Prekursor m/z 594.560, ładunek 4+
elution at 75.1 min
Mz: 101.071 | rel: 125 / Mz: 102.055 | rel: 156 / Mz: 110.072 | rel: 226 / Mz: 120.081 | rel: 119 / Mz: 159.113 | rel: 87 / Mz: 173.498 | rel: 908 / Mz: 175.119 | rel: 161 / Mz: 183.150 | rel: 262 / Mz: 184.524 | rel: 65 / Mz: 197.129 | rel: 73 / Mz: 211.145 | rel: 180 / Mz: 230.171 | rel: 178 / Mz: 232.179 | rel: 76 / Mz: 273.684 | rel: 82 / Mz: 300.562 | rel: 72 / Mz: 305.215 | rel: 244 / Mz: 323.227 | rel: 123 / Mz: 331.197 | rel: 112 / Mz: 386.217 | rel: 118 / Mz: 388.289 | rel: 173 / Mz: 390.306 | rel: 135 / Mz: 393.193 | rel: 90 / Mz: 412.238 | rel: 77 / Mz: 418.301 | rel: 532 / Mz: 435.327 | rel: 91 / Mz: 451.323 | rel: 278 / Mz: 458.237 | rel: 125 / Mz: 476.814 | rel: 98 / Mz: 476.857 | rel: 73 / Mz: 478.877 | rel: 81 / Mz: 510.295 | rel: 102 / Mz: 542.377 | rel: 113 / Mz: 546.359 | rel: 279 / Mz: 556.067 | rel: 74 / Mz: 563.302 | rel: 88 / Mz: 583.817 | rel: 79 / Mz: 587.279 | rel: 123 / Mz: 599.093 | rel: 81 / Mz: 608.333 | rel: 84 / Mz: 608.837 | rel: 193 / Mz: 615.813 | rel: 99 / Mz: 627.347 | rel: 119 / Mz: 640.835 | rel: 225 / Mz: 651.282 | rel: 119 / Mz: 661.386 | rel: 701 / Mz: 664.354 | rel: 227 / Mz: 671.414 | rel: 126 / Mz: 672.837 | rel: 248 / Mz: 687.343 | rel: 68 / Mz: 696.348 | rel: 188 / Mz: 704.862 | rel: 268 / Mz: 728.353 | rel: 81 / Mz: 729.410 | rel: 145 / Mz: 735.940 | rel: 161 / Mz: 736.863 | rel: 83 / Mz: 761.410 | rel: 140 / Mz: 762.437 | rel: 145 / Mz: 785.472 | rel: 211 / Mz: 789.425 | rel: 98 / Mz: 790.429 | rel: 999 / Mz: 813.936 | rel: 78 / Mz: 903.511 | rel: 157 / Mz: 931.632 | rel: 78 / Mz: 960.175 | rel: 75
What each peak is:
  175.119 y1
  393.193 y3
  651.282 y5
  615.813 y7^2+
  672.837 y8^2+
  736.863 y9^2+
  418.301 b1
  546.359 b2
  661.386 b3
  790.429 b4
  903.511 b5
  458.237 y4-CH4SO
  587.279 y5-CH4SO
  583.817 y7-CH4SO^2+
  640.835 y8-CH4SO^2+
  704.862 y9-CH4SO^2+
  728.353 y9-NH3^2+
  390.306 a1
  762.437 a4
  101.071 immonium Q
  102.055 immonium E
  305.215 tag ion
Peptide matches:
* [+304.2071]-LQDEIQNM[+15.9949]K[+304.2071]EEM[+15.9949]AR - 0.99
PTMs: a TMTpro tag on the N-terminus, oxidation on M8, a TMTpro tag on K9 and oxidation on M12
Formula: C86[13C]14H169N23[15N]4O34S2
Theoretical neutral mass: 2374.2118 Da
Matched intensity: 46%
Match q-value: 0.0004
Protein's organism: Mus musculus
Precursor neutral mass: 2374.211 Da

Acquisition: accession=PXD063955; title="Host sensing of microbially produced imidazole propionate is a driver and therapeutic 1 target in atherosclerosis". Sampled organism(s): Mus musculus. Protease for the digest: trypsin. How were the spectra acquired? On Orbitrap Fusion, using HCD.